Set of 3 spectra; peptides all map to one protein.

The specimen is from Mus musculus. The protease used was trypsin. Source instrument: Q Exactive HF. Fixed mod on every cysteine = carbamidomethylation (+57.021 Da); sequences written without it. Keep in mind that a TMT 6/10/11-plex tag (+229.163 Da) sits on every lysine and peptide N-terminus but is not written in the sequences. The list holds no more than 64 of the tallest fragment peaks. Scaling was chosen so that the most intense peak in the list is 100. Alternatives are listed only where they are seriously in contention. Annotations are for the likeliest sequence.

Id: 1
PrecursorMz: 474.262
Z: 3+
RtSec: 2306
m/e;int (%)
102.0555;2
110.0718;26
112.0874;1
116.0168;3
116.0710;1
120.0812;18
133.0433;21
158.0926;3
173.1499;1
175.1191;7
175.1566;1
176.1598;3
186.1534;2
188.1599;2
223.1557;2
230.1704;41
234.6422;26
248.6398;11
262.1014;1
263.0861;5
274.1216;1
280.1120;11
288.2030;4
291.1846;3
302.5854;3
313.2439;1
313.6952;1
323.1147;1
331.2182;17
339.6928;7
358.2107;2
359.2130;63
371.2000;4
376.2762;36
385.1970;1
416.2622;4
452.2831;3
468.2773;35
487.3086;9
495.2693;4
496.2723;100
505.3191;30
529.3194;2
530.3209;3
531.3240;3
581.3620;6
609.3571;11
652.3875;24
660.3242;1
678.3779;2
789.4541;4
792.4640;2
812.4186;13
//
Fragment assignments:
- y1, 376.2762
- y2, 505.3191
- y3, 652.3875
- y4, 812.4186
- b1, 359.2130
- b2, 496.2723
- b2²⁺, 248.6398
- b3, 609.3571
- b4²⁺, 385.1970
- y2-H2O, 487.3086
- a1, 331.2182
- a2, 468.2773
- a3, 581.3620
- internal IC, 274.1216
- immonium E, 102.0555
- immonium H, 110.0718
- immonium F, 120.0812
- immonium C(cam), 133.0433
- whole tag, 230.1704
Match: EHICFEK (0.99)

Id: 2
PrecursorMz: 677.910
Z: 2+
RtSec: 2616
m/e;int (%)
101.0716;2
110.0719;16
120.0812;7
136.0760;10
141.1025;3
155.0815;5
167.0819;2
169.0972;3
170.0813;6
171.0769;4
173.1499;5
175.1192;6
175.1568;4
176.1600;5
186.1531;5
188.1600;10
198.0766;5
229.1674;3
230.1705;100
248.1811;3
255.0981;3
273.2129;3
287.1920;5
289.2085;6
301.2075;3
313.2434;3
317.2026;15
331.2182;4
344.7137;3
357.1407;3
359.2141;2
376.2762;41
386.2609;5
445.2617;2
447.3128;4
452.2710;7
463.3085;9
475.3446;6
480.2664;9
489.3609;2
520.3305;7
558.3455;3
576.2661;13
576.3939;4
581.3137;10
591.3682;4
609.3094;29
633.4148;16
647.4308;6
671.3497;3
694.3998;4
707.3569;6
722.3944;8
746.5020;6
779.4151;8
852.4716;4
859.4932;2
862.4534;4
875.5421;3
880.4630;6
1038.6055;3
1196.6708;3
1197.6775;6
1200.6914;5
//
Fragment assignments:
- y1, 376.2762
- y2, 475.3446
- y3, 576.3939
- y4, 633.4148
- y5, 746.5020
- y6, 875.5421
- y7, 1038.6055
- b1, 317.2026
- b2, 480.2664
- b3, 609.3094
- b4, 722.3944
- b5, 779.4151
- b6, 880.4630
- b6-H2O, 862.4534
- a1, 289.2085
- a2, 452.2710
- a3, 581.3137
- a4, 694.3998
- a6, 852.4716
- immonium Y, 136.0760
- whole tag, 230.1705
Match: SYEIGTVK (0.90)

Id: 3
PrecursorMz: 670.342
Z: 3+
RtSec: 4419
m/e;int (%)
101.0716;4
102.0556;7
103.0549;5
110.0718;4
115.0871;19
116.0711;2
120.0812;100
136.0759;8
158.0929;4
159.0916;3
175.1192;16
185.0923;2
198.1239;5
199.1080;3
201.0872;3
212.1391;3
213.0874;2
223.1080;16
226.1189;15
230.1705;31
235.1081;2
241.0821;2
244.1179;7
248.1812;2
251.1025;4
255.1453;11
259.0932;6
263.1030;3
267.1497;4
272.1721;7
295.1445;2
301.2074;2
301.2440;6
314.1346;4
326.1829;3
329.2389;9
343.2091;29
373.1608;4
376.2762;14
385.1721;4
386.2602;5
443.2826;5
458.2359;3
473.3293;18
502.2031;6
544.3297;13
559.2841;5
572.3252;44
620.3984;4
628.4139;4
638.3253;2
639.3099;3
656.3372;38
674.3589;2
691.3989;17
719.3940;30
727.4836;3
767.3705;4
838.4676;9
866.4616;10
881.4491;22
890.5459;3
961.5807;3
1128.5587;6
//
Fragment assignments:
- y1, 175.1192
- y2, 272.1721
- y3, 343.2091
- y4, 458.2359
- y5, 559.2841
- y6, 656.3372
- y8, 881.4491
- b1, 329.2389
- b2, 386.2602
- b3, 443.2826
- b4, 572.3252
- b5, 719.3940
- b6, 866.4616
- b8, 1128.5587
- y1-NH3, 158.0929
- y2-NH3, 255.1453
- y3-NH3, 326.1829
- y6-H2O, 638.3253
- y6-NH3, 639.3099
- y7-NH3, 767.3705
- a1, 301.2440
- a4, 544.3297
- a5, 691.3989
- a6, 838.4676
- internal DP-CO, 185.0923
- internal PQ-CO, 198.1239
- internal PT, 199.1080
- internal DP, 213.0874
- internal PQ, 226.1189
- internal FD-CO, 235.1081
- internal FD, 263.1030
- internal FF-CO, 267.1497
- internal FF, 295.1445
- internal PTD, 314.1346
- internal PTDA, 385.1721
- immonium Q, 101.0716
- immonium E, 102.0556
- immonium F, 120.0812
- whole tag, 230.1705
Match: VGGEFFFDPQPTDAPR (0.99)

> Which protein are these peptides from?
Oxidoreductase NAD-binding domain-containing protein 1 (Oxnad1, Q8VE38).

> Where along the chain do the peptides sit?
VGGEFFFDPQPTDAPR (154-169), SYEIGTVK (203-210), EHICFEK (303-309).

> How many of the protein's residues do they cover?
10% of the protein: 31 of 311 residues.